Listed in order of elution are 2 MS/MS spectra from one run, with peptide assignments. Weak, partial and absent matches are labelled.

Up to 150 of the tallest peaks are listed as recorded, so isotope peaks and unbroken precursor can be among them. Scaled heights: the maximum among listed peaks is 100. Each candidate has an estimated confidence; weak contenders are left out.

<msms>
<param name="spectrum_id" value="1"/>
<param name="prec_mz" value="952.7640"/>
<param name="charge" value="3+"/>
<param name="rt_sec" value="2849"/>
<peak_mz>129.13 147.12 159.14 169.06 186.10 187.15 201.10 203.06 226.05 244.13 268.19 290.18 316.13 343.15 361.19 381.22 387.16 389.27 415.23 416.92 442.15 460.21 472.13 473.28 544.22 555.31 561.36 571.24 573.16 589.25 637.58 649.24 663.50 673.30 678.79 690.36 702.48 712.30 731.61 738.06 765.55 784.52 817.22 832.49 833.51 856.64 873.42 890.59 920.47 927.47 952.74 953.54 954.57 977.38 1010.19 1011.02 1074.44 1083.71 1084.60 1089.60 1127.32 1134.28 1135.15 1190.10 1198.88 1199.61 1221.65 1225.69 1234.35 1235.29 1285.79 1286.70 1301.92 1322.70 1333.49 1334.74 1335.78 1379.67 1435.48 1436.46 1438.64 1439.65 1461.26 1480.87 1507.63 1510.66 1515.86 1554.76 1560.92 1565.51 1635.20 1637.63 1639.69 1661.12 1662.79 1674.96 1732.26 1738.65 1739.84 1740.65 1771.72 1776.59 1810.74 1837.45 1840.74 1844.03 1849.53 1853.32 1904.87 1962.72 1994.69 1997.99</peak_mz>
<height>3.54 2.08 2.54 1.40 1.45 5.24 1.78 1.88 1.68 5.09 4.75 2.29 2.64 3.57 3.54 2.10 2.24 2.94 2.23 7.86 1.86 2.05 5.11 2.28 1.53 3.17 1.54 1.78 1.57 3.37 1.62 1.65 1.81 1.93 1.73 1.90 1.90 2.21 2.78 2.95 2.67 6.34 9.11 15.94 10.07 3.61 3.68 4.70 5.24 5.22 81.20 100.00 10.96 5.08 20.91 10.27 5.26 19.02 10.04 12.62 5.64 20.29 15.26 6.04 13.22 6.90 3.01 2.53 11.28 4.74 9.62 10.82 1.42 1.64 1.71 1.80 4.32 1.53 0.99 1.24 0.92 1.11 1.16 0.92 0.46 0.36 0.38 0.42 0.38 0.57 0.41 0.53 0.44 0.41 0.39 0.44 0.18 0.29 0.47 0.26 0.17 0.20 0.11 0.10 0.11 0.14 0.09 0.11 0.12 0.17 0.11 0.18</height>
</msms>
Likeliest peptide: VSVCAETFNPDEEEEDNDPRVVHPK via the M+1 peak, 0.70; VSVCAETFNPDEEEEDN(+0.98)DPRVVHPK, 0.15; VSVCAETFN(+0.98)PDEEEEDNDPRVVHPK, 0.10
From protein: cAMP-dependent protein kinase type II-alpha regulatory subunit (Prkar2a, P12367) | Species: Mus musculus | Neutral mass: 2855.270 Da (M+1 peak)
Fragment matches, taking the likeliest candidate:
129.13: y1-H2O
147.12: y1
159.14: a2
169.06: b2-H2O
187.15: b2
226.05: y2-H2O
244.13: y2
268.19: b3-H2O
290.18: y5^2
361.19: a4
381.22: y3
389.27: b4
416.92: y7^2
442.15: b5-H2O
460.21: b5
571.24: b6-H2O
589.25: b6
690.36: b7
702.48: b13-H2O^2
832.49: y7
833.51: y7 13C
890.59: y23^3
1010.19: y17^2
1074.44: y18-H2O^2
1083.71: y18^2
1134.28: y19^2
1198.88: y20^2
1234.35: y21^2
1285.79: y22^2
1904.87: y16

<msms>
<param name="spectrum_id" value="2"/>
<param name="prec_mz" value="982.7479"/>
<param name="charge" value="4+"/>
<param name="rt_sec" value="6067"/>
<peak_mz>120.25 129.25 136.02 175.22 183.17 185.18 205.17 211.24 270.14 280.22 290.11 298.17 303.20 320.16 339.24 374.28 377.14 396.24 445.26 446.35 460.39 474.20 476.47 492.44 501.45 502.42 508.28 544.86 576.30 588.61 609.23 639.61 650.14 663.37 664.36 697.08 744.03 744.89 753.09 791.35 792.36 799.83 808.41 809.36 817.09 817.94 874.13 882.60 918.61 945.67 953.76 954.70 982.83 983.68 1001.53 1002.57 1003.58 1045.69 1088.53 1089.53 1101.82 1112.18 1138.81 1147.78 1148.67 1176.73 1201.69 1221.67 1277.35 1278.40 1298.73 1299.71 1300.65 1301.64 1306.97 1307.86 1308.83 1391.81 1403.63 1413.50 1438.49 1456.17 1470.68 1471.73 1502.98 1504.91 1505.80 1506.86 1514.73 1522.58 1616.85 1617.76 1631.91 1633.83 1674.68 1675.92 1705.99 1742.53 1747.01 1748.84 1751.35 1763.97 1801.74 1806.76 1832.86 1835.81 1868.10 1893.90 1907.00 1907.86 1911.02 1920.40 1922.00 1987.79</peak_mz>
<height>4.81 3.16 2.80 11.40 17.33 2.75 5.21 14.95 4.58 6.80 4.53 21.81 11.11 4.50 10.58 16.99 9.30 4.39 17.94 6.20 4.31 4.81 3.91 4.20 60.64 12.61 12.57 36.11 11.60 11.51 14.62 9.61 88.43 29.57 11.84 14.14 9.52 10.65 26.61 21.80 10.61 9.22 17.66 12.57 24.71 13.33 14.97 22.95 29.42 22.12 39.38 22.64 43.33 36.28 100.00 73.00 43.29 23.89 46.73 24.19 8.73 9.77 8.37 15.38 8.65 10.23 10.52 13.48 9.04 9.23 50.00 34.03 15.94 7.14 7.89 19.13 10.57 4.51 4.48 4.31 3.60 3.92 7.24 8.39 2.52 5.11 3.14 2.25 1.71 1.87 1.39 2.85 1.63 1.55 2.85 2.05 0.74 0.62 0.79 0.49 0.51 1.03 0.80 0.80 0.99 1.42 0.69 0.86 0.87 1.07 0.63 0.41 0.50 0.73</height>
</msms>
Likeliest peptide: QTIAHQQQQLTNLQMAAVTM(+15.99)GFGDPLSPLQSMAAQR via the M+1 peak, 0.55; QTIAHQQQQLTNLQM(+15.99)AAVTMGFGDPLSPLQSMAAQR via the M+1 peak, 0.25
Neutral mass: 3926.962 Da (M+1 peak)
Fragment matches, taking the likeliest candidate:
120.25: imm. F
175.22: y1
303.20: y2
374.28: y3
445.26: y4
446.35: y4 13C
501.45: y9^2
544.86: y10^2
576.30: y5
639.61: b11^2
650.14: y12^2
663.37: y6
664.36: y6 13C
753.09: b13^2
791.35: y7
792.36: y7 13C
817.09: b14^2
882.60: b15^2
953.76: b17^2
1001.53: y9
1002.57: y9 13C
1088.53: y10
1089.53: y10 13C
1176.73: b10
1201.69: y11
1298.73: y12
1299.71: y12 13C
1391.81: b12
1470.68: y14
1504.91: b13
1505.80: b13 13C
1617.76: y15

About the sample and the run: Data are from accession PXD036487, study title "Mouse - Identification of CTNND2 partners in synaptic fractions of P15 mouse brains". Organism(s): Mus musculus. The study seeks binding partners of the synaptic protein CTNND2 (delta-catenin) in developing synapses. Synaptic membrane fractions from postnatal day 15 mouse brains were immunoprecipitated with an anti-CTNND2 antibody or control rabbit IgG, and the bound proteins were identified by LC-MS/MS. Brain subcellular fractionation gave CHAPS-solubilised synaptic membranes; co-IP used anti-CTNND2 or IgG cross-linked to protein G magnetic beads; on-bead trypsin/LysC digestion; C18 StageTip desalting; LC-MS/MS on an Orbitrap Fusion. The sample: strain: Swiss; material: brain synaptic membrane fraction; time: postnatal day 15. Proteins were subjected to digestion with trypsin. The instrument in this experiment was Orbitrap Fusion; ions were fragmented by HCD. Fragment masses are of low resolution, good to about 0.5 m/z.